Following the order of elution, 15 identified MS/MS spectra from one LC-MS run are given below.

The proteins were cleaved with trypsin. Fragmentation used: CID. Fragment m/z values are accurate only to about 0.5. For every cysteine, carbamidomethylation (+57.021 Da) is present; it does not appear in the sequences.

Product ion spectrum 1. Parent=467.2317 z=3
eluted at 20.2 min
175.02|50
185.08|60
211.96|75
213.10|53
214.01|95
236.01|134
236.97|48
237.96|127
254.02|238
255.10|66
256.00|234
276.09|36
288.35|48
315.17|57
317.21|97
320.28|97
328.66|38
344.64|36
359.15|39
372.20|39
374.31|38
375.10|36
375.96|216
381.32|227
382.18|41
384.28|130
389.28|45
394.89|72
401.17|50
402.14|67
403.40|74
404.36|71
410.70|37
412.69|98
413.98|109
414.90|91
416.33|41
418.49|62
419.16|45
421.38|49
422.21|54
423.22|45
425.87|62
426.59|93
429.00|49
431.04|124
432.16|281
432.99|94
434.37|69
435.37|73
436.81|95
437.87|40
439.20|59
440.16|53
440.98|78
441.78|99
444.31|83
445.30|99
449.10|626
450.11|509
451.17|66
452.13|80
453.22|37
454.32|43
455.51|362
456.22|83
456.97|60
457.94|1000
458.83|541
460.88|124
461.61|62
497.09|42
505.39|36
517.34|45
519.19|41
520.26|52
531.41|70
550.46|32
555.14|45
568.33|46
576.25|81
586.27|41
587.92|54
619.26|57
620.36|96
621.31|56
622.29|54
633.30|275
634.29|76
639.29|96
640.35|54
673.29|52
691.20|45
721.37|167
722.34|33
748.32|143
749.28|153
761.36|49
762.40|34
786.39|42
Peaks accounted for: y7 633.30; y8++ 381.32; b8++ 384.28; b11-H2O++ 460.88; b9++ 412.69; b7++ 320.28; y7++ 317.21; b7 639.29; y6 576.25; y7 13C 634.29; y8 761.36; b6 568.33; y5 519.19; y2 276.09
Sequence: QPIGTAAQGGGADEK [probable, 90%]
Theoretical neutral mass: 1398.6739 Da | Precursor error: -0.5 ppm | Backbone bonds with an ion: 6 of 14 | Order not shown by the fragments: Q1-A6, G11-D13, E14-K15

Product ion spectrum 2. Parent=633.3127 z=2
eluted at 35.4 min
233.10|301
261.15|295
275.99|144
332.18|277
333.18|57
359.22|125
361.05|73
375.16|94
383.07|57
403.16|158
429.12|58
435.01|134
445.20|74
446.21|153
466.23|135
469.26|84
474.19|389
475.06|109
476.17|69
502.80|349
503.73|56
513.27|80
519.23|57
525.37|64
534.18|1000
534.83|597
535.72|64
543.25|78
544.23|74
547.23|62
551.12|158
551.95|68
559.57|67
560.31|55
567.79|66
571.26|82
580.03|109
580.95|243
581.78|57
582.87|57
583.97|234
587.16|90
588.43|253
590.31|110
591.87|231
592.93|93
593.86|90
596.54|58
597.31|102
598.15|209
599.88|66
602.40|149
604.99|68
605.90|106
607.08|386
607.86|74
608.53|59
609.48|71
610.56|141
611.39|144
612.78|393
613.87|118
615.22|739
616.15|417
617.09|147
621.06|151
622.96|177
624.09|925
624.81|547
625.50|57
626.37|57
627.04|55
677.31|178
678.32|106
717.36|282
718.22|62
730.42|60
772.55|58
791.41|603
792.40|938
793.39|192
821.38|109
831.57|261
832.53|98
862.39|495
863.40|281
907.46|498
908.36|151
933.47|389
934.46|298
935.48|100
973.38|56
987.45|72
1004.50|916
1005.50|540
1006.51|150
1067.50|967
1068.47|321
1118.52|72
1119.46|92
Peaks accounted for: y9++ 534.18; y9 1067.50; y7 792.40; precursor-H2O++ 624.09; y8 907.46; b4 474.19; y9 13C 1068.47; y2 261.15; y3 332.18; y10++ 583.97; y7 13C 793.39; a4 446.21; y8 13C 908.36; b3 359.22; b4 13C 475.06; b7 821.38; b10 1119.46; b5 571.26; a5 543.25; b9-H2O 987.45
Sequence: VVCDPSYLANK [secure, 99%]
Theoretical neutral mass: 1264.6122 Da | Precursor error: -1.0 ppm | Backbone bonds with an ion: 9 of 10 | Order not shown by the fragments: S6-Y7

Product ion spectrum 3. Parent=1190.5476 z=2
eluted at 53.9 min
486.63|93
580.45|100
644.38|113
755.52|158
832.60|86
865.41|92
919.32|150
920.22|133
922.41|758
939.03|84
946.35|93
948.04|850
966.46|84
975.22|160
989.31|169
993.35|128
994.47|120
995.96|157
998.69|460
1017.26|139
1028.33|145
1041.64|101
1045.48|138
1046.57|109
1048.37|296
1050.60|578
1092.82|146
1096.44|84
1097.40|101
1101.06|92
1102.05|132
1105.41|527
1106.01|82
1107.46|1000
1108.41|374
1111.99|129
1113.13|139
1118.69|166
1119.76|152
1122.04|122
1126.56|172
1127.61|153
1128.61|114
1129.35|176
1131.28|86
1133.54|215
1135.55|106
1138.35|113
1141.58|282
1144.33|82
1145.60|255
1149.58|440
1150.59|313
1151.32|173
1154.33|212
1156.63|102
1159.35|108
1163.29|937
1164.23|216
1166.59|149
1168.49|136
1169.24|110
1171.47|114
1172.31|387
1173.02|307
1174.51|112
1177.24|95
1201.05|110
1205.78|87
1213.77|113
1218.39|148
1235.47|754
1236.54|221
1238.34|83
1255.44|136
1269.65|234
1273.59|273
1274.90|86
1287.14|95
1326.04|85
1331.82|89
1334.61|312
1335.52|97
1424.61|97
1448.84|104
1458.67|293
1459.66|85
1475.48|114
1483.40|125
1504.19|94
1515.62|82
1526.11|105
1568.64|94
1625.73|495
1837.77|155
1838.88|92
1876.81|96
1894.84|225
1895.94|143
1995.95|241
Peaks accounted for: y15 1107.46; y23++ 948.04; y12 922.41; y16 1235.47; y14 1050.60; y26++ 1105.41; y20 1625.73; y24++ 998.69; y15 13C 1108.41; y17 1334.61; b16 1458.67; b13 1273.59; b12 1145.60; y24 1995.95; y23 1894.84; y16 13C 1236.54; y22 1837.77; y23 13C 1895.94; y13 993.35; y17 13C 1335.52; y23-H2O 1876.81; y19 1568.64; y11 865.41; y22 13C 1838.88; b16 13C 1459.66; b17 1515.62
Sequence: AVDVTGPDGSFVQGGAGGGGGGGGFGSR [secure, 99%]
Theoretical neutral mass: 2379.0840 Da | Precursor error: -1.4 ppm | Backbone bonds with an ion: 13 of 27 | Order not shown by the fragments: A1-V2, D3-V4, P7-D8, S10-F11, G18-R28

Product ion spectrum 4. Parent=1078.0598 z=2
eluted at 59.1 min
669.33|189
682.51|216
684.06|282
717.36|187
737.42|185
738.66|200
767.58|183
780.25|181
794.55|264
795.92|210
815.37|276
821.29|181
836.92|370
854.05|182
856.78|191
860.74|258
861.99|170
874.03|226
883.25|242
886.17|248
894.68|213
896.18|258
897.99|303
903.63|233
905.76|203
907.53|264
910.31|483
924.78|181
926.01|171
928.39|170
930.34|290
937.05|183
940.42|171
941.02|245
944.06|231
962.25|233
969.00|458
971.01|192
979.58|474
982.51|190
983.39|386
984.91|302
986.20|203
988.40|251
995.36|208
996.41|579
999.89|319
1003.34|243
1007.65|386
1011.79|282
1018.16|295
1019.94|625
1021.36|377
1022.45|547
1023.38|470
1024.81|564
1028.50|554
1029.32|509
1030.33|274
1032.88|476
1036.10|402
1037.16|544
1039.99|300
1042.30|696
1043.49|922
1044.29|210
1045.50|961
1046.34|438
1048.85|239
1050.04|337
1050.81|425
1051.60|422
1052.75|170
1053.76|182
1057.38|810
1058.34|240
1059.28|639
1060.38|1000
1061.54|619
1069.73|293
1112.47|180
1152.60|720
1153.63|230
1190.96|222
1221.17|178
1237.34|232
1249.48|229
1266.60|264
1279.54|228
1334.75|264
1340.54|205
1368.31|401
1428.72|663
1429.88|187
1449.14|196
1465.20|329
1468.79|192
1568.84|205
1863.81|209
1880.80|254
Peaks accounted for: y10 1152.60; y12 1428.72; y7 815.37; b17 1880.80; y15++ 886.17; b9 1003.34; y10 13C 1153.63; b12 1340.54; b13 1468.79; y6-H2O 669.33; y12 13C 1429.88; y8 928.39
Sequence: GLDVDNLYISHIQVNQAQK [probable, 90%]
Theoretical neutral mass: 2154.1069 Da | Precursor error: -0.9 ppm | Backbone bonds with an ion: 7 of 18 | Order not shown by the fragments: G1-V4, D5-L7, Y8-I9, S10-H11, V14-A17, Q18-K19

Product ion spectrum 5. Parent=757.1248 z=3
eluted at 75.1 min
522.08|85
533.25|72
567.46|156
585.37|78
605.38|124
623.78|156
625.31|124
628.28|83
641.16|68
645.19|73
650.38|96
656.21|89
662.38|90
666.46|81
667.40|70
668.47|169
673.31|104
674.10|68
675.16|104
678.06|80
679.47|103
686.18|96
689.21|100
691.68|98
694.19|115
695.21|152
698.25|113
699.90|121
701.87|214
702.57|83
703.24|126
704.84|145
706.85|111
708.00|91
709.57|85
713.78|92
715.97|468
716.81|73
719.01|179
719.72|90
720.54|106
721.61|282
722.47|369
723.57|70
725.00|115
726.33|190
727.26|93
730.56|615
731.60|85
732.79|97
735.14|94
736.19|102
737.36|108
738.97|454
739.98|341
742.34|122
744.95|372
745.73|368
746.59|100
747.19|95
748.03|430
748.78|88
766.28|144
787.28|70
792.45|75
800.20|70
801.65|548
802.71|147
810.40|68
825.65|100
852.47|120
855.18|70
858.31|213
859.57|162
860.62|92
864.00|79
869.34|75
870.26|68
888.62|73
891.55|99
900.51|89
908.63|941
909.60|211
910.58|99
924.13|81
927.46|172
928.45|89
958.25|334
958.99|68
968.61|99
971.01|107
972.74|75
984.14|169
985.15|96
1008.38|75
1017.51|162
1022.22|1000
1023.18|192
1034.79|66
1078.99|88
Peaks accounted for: y21++ 1022.22; y18++ 908.63; b16++ or y14++ 730.56; y16++ 801.65; b8 738.97; y19++ 958.25; y13++ 701.87; y11++ 623.78; y12++ 673.31; b11 924.13
Sequence: LLGAVTIAAGGVLPNIHTTLLPK [secure, 99%]
Theoretical neutral mass: 2268.3569 Da | Precursor error: -1.9 ppm | Backbone bonds with an ion: 8 of 22 | Order not shown by the fragments: G3-A4, T6-I7, A9-G10, L13-K23

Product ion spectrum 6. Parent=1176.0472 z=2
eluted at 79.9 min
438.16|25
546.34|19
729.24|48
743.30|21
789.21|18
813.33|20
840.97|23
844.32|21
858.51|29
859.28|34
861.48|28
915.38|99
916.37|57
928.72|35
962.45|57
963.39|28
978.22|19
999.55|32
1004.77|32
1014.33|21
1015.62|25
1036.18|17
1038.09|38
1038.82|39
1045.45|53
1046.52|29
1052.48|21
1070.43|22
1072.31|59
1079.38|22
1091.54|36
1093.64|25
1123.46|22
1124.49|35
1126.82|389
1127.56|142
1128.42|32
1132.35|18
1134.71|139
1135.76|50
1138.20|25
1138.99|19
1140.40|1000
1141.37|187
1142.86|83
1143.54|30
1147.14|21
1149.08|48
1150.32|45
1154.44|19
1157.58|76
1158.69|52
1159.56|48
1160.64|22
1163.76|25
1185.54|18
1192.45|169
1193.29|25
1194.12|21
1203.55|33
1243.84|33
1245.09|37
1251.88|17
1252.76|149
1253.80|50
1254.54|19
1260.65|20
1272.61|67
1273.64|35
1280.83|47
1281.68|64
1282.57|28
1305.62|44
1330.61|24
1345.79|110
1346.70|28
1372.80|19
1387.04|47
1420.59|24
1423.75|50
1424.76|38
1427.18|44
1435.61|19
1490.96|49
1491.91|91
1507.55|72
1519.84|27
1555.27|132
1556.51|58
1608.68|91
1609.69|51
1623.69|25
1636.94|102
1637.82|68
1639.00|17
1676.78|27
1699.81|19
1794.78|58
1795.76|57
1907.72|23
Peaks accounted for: y10 1192.45; y14 1608.68; y13 1507.55; y15 1794.78; y15 13C 1795.76; y8 962.45; y14 13C 1609.69; b10 1159.56; y6-NH3 729.24; y11 1305.62; y9 1091.54; y8 13C 963.39; b15 1676.78; y10 13C 1193.29; y12 1420.59; b10 13C 1160.64; b7 844.32; b6 743.30; b11 1260.65; y4 546.34
Sequence: DNLTLWTSDITEDTAEEEIR [secure, 99%]
Theoretical neutral mass: 2350.0812 Da | Precursor error: -0.6 ppm | Backbone bonds with an ion: 10 of 19 | Order not shown by the fragments: D1-L5, D13-A15, E17-R20

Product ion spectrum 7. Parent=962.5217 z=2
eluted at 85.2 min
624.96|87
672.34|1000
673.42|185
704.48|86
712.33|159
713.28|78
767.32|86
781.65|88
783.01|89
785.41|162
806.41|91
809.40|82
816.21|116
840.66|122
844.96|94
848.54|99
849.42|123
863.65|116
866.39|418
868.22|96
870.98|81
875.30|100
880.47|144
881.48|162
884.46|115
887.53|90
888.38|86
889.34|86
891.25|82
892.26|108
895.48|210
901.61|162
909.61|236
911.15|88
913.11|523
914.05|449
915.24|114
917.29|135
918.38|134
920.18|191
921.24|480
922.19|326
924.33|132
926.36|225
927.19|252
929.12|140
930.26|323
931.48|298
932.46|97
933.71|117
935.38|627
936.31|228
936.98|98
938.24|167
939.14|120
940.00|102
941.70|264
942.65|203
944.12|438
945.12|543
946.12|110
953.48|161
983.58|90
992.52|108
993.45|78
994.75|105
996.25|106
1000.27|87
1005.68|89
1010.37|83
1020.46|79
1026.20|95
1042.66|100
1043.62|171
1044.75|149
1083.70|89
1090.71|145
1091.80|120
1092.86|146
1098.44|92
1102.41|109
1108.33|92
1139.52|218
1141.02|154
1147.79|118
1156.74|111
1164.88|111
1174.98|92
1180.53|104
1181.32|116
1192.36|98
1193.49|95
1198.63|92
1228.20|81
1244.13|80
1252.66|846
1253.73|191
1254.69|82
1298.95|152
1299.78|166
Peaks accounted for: y6 672.34; b11 1252.66; b10 1139.52; b11 13C 1253.73; y6 13C 673.42; y9 1043.62; b8 881.48; y7 785.41; precursor-H2O++ 953.48; b9-H2O 992.52
Sequence: NVLLQALEEELPADTIR [probable, 90%]
Theoretical neutral mass: 1923.0313 Da | Precursor error: -1.3 ppm | Backbone bonds with an ion: 3 of 16 | Order not shown by the fragments: N1-E8, P12-R17

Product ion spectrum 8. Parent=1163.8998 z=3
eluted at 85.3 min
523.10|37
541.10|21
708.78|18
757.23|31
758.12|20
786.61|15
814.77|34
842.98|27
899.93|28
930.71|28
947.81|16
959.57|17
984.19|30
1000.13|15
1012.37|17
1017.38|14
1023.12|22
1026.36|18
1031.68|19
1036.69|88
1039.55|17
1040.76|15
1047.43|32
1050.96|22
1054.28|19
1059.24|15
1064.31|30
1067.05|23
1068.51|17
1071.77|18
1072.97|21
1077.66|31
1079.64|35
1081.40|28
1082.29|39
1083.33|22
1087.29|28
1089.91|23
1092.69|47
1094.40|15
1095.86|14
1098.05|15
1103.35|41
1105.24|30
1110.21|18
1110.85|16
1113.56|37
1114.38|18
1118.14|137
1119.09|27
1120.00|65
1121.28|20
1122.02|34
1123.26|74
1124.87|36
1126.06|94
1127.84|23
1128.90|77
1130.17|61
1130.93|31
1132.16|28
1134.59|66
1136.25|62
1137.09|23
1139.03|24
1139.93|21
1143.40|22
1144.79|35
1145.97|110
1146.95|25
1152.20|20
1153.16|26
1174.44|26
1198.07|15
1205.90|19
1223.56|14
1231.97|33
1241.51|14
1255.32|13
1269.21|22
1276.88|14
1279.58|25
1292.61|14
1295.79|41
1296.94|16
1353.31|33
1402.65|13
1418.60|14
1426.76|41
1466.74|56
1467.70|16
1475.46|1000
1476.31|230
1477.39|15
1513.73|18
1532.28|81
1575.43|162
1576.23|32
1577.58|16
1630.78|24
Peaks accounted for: y25++ 1475.46; y27++ 1575.43; y19++ 1118.14; y29+++ 1126.06; y18++ 1036.69; y24++ 1426.76; y22++ 1295.79; y9 1079.64; y23++ 1353.31; y15++ 842.98; y11 1279.58
Sequence: NPESLPFDEILYCNIGNPHSLGQQPVTFFR [probable, 90%]
Theoretical neutral mass: 3488.6823 Da | Precursor error: -1.4 ppm | Backbone bonds with an ion: 11 of 29 | Order not shown by the fragments: P2-E3, S4-L5, E9-L11, C13-I15, G16-H19, S20-L21, G22-R30

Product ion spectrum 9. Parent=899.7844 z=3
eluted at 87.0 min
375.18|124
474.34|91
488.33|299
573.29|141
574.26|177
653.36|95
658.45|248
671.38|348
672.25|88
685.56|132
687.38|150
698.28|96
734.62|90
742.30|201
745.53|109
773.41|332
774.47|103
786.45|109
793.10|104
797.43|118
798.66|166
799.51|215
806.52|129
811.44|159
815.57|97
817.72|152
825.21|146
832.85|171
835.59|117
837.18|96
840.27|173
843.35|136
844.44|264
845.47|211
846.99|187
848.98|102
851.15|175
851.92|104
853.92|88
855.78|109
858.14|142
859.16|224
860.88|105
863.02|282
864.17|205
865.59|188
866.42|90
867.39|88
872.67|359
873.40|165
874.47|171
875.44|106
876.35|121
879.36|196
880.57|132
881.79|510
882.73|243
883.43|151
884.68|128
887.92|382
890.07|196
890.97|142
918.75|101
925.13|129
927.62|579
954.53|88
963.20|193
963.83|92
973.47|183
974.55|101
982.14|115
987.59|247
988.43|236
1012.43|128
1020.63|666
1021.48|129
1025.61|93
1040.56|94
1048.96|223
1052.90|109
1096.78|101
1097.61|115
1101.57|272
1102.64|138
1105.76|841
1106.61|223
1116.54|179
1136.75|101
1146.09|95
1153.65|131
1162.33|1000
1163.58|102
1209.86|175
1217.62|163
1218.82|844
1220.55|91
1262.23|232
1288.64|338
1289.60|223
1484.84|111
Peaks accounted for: b21++ 1162.33; b22++ 1218.82; b20++ 1105.76; b18++ 1020.63; b16++ 927.62; y7 773.41; y4 488.33; b15++ 863.02; y10 1101.57; y8 844.44; y6 658.45; b23++ 1262.23; b19++ 1048.96; b13++ 742.30; b17++ 963.20; y9 973.47; y10 13C 1102.64; y3 375.18; y14++ 786.45; y7 13C 774.47; y9 13C 974.55
Sequence: VENAEGLEHFDEILQEADGIIISR [secure, 99%]
Theoretical neutral mass: 2696.3293 Da | Precursor error: +0.8 ppm | Backbone bonds with an ion: 12 of 23 | Order not shown by the fragments: V1-F10, D11-I13

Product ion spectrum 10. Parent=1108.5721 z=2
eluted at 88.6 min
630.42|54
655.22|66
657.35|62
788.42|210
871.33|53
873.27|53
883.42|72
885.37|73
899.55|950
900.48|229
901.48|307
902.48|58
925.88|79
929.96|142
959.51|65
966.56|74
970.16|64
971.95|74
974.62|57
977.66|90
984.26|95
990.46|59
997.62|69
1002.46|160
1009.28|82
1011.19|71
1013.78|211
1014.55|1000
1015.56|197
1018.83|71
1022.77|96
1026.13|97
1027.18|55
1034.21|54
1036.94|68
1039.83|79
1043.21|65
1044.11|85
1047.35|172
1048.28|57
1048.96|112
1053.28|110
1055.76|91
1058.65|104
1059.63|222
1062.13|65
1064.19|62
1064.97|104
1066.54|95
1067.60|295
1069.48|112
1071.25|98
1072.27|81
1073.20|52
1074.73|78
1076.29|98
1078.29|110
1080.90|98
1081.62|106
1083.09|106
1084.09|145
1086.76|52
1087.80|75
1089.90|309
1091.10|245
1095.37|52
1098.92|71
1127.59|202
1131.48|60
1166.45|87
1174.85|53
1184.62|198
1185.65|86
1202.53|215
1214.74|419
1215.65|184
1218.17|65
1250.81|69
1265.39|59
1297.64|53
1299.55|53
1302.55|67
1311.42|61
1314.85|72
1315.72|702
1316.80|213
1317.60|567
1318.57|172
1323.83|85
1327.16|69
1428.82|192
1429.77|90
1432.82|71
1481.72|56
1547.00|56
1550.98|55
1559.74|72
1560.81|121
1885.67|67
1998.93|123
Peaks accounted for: y10 1014.55; y9 899.55; y13 1315.72; b12 1317.60; y12 1214.74; b8 901.48; y9 13C 900.48; b11 1202.53; y13 13C 1316.80; b7 788.42; y11 1127.59; b11-H2O 1184.62; y10 13C 1015.56; y14 1428.82; y12 13C 1215.65; b12 13C 1318.57; b9 1002.46; y18++ 929.96; b19 1998.93; y14 13C 1429.77; b11-H2O 13C 1185.65; b8-H2O 883.42; y10-NH3 997.62; b6 657.35; b8 13C 902.48; a9 974.62; y6 630.42; b12-H2O 1299.55; y13-H2O 1297.64
Sequence: LDELGEMITSLDPGDSIVIAK [secure, 99%]
Theoretical neutral mass: 2215.1294 Da | Precursor error: +0.1 ppm | Backbone bonds with an ion: 10 of 20 | Order not shown by the fragments: L1-E3, L4-E6, P13-D15, S16-I19, A20-K21

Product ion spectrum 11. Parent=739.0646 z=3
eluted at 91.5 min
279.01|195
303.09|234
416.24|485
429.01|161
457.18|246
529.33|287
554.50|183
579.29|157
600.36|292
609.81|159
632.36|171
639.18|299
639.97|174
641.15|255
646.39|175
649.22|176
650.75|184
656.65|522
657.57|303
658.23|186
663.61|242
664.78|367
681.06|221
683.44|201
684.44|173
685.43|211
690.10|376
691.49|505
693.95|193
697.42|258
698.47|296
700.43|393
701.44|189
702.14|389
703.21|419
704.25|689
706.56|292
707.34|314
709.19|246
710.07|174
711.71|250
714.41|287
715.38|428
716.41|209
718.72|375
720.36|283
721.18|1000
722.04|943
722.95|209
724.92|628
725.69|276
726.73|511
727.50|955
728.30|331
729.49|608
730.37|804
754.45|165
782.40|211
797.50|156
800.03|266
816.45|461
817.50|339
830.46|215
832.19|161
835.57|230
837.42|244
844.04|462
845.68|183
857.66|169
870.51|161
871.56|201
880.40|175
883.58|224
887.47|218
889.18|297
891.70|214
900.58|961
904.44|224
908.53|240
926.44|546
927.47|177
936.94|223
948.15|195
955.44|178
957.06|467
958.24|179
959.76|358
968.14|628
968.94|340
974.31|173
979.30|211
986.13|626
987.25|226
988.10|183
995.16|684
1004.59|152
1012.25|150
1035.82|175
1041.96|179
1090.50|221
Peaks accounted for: b18++ 900.58; y19++ 995.16; b9 926.44; b14-H2O++ 691.49; y3 416.24; b19++ 957.06; b17++ 844.04; y7 816.45; y6 715.38; b14++ 700.43; b13++ 664.78; y17++ 889.18; y5 600.36; y4 529.33; y6-H2O 697.42; b8-H2O 837.42; b9-H2O 908.53; y2 303.09; y13++ 681.06; y8 887.47; y6 13C 716.41; b6 683.44; b9 13C 927.47; y9 974.31; b7 754.45
Sequence: ILVLDEATASIDSATDAILQR [secure, 98%]
Theoretical neutral mass: 2214.1743 Da | Precursor error: -1.1 ppm | Backbone bonds with an ion: 14 of 20 | Order not shown by the fragments: V3-L4, D5-E6, S10-D12, Q20-R21

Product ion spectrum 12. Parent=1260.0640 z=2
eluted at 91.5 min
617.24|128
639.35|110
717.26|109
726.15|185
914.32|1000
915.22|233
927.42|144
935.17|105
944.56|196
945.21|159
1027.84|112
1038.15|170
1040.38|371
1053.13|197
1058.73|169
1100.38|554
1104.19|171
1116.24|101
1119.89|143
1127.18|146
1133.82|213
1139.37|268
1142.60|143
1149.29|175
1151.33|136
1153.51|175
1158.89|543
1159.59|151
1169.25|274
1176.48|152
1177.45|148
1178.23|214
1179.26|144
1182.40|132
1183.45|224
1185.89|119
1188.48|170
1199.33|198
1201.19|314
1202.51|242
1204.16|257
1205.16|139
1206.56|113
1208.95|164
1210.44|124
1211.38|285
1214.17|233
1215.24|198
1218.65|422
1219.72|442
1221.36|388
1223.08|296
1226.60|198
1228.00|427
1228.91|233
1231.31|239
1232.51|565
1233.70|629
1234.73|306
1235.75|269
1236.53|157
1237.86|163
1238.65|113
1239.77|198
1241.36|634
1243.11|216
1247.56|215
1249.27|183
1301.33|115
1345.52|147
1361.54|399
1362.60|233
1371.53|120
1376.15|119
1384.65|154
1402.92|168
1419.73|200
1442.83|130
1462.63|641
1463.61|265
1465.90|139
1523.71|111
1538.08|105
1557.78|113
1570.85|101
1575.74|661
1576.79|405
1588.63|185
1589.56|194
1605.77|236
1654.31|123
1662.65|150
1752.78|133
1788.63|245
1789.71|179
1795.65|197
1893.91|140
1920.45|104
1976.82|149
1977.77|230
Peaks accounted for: y8 914.32; y13 1575.74; y12 1462.63; y9 1100.38; y13 13C 1576.79; y11 1361.54; b10-NH3 1040.38; y12 13C 1463.61; y15 1788.63; b14 1605.77; y11 13C 1362.60; y8 13C 915.22; y10 1247.56; b13 1419.73; y18++ 1053.13; b9 944.56; b14-NH3 13C 1589.56; b14-NH3 1588.63; y6 726.15; y15 13C 1789.71; b15 1662.65; y17 1976.82; b9-NH3 927.42
Sequence: AEDVQGMNVLTNFWGMDFTTDK [secure, 99%]
Theoretical neutral mass: 2518.1145 Da | Precursor error: -0.4 ppm | Backbone bonds with an ion: 11 of 21 | Order not shown by the fragments: A1-V4, G6-M7, N8-V9, D17-K22

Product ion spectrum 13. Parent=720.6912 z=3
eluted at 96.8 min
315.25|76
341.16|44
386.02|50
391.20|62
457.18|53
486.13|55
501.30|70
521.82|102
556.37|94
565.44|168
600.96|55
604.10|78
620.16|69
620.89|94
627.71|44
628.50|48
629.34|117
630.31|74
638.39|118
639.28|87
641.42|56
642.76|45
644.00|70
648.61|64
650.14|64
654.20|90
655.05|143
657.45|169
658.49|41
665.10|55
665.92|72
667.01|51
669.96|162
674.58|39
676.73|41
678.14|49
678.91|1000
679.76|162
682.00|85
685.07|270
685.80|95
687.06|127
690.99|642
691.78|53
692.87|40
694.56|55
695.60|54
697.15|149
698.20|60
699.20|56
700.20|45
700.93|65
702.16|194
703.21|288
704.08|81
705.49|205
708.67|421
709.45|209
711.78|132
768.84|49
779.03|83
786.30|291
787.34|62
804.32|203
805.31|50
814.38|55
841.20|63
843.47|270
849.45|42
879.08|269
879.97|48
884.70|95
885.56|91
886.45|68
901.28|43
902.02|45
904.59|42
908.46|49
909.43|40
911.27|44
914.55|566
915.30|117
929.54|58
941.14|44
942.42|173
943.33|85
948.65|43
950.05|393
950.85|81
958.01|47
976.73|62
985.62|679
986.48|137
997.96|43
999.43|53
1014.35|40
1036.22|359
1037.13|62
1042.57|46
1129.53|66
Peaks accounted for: b12++ 678.91; b19++ 985.62; b17++ 914.55; b18++ 950.05; b20++ 1036.22; y9-H2O 786.30; b7 or b15++ 843.47; b16++ 879.08; b13-H2O++ 705.49; y9 804.32; b10++ 565.44; b12-H2O++ 669.96; b11++ 629.34; b10-H2O++ 556.37; b14++ 779.03; b4 501.30; b10 1129.53; y9-H2O 13C 787.34; y9 13C 805.31; b9 1042.57; b3 341.16
Sequence: NLICTLQQASQVAEEAAAATA [probable, 90%]
Theoretical neutral mass: 2159.0528 Da | Precursor error: -0.5 ppm | Backbone bonds with an ion: 12 of 20 | Order not shown by the fragments: N1-I3, T5-A9, A13-E14, E15-A16

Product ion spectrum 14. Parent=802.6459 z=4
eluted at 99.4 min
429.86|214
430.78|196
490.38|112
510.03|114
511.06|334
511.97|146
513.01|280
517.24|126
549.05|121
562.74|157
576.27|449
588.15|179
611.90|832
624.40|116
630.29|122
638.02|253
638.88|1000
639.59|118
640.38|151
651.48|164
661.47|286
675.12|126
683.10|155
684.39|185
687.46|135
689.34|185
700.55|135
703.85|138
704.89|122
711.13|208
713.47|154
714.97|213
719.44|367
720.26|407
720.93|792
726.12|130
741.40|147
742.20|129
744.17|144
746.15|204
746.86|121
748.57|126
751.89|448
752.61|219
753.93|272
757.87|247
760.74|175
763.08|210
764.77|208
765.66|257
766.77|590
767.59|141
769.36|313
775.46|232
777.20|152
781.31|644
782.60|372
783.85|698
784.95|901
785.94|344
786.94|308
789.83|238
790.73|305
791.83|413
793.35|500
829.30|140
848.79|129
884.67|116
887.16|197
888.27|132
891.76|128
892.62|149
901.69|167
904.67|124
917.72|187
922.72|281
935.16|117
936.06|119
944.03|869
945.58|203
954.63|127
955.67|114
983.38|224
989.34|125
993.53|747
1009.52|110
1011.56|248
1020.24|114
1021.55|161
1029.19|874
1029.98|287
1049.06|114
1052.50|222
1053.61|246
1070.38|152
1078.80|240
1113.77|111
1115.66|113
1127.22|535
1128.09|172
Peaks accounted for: y17++ 1029.19; y15++ 944.03; y16++ 993.53; y18++ 1078.80; y7 983.38; b10 1052.50; y14++ 887.16; y5 689.34; y4 588.15; b18++ 954.63
Sequence: VALQSPDVELVAVNDPFITTDYMTYMFK [probable, 90%]
Theoretical neutral mass: 3206.5556 Da | Precursor error: -0.3 ppm | Backbone bonds with an ion: 9 of 27 | Order not shown by the fragments: V1-L10, D15-I18, T19-D21, Y22-M23, Y25-K28

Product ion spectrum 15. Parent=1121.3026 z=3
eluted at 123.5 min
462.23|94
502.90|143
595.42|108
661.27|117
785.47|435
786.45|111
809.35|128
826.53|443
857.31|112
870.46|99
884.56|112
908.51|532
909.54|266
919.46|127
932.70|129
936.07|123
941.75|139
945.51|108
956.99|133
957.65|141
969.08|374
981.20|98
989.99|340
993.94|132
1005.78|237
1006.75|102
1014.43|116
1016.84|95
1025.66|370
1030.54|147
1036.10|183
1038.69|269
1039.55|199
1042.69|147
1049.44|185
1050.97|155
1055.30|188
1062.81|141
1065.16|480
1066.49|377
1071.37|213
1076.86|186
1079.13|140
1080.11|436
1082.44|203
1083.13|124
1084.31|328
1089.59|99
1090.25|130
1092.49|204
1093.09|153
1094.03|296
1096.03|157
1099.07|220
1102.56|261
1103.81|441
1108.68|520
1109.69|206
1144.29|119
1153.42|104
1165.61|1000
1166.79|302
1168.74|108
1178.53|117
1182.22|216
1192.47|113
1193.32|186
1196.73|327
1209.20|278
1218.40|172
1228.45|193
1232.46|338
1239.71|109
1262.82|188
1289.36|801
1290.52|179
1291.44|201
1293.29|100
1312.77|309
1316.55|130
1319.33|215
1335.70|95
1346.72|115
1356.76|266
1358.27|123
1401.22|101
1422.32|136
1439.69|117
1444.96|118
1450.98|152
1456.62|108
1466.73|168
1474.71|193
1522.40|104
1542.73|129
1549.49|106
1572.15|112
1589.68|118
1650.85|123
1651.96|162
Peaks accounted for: y11 1165.61; b25++ 1289.36; b9 908.51; y10 1108.68; y20++ 1065.16; y7 785.47; b19++ 969.08; b20++ 1025.66; b24++ 1232.46; y12 1312.77; y11 13C 1166.79; b9 13C 909.54; b21++ 1099.07; y10 13C 1109.69; b28++ 1450.98; b21-H2O++ 1090.25; y7 13C 786.45; b6 595.42; y4 462.23
Sequence: IAPTVLVDVPLDTALMTGEIFGPLLPIITVDK [probable, 90%]
Theoretical neutral mass: 3360.8870 Da | Precursor error: -0.3 ppm | Backbone bonds with an ion: 10 of 31 | Order not shown by the fragments: I1-L6, V7-V9, P10-D12, T13-E19, P23-L24, P26-I28, T29-K32